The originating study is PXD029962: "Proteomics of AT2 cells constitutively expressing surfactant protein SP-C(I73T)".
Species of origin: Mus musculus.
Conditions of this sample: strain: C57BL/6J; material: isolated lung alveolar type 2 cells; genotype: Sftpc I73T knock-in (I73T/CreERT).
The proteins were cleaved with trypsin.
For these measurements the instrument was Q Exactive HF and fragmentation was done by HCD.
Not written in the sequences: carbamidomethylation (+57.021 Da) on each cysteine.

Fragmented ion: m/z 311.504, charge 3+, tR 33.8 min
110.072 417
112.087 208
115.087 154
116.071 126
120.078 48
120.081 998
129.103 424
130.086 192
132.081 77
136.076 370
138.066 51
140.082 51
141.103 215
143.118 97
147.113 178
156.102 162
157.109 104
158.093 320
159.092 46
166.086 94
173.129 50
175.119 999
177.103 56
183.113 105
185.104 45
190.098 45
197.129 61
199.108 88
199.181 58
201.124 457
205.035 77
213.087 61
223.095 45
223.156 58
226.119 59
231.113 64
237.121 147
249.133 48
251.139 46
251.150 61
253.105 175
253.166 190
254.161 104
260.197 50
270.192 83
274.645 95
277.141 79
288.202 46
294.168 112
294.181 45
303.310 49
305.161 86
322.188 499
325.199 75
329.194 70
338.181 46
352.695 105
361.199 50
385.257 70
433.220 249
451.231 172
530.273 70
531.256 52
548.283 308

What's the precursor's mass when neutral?
931.490 Da = 3 × (m/z − 1.00728).

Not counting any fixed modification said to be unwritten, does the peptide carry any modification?
Modifications to report: none.

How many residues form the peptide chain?
7 residues long.

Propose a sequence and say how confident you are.
DIRPEFR
Match confidence: 99%
Also possible: nothing close

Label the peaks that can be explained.
175.119 = y1, 322.188 = y2, 451.231 = y3, 226.119 = y3(2+), 548.283 = y4, 274.645 = y4(2+), 352.695 = y5(2+), 157.109 = y1-H2O, 158.093 = y1-NH3, 305.161 = y2-NH3, 433.220 = y3-H2O, 530.273 = y4-H2O, 531.256 = y4-NH3, 201.124 = a2, 254.161 = int. RP, 270.192 = int. IR, 112.087 = immonium R-NH3, 120.081 = immonium F